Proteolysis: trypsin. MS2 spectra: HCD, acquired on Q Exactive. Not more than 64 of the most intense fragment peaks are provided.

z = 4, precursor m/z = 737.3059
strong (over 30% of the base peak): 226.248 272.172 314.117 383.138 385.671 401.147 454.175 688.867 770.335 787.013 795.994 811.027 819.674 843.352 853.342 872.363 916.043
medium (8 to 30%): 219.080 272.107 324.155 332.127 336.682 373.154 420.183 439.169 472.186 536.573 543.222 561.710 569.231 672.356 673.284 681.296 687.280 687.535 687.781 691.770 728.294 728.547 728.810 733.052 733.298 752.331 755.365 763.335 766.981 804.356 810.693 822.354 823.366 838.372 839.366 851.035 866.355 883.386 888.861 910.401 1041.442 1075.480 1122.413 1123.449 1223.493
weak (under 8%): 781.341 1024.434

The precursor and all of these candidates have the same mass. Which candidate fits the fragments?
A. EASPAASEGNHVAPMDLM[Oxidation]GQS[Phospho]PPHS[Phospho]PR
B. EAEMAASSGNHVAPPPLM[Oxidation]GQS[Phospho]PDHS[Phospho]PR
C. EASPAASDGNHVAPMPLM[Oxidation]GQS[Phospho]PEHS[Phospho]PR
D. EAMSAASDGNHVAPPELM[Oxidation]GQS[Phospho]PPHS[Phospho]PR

EAMSAASDGNHVAPPELM[Oxidation]GQS[Phospho]PPHS[Phospho]PR, listed as D. Matching the b and y ions to the spectrum gives 10 for A, 4 for B, 4 for C and 18 for D.

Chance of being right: 99%
Ion assignments:
272.172,y2
439.169,y3
673.284,y5
770.335,y6
385.671,y6^2
1122.413,y9
561.710,y9^2
691.770,y11^2
853.342,y14^2
569.231,y14^3
888.861,y15^2
766.981,y20^3
795.994,y21^3
819.674,y22^3
843.352,y23^3
872.363,y24^3
916.043,y25^3
687.280,y25^4
332.127,b3
672.356,y6-98
752.331,y6-18
336.682,y6-98^2
420.183,y7-98^2
1024.434,y9-98
804.356,y14-98^2
314.117,b3-18
401.147,b4-18
472.186,b5-18
543.222,b6-18
733.052,parent-17^4
219.080,int(MS)
324.155,int(PPE)
687.535,y25^4 M+1
687.781,y25^4 M+2
733.298,parent-17^4 M+1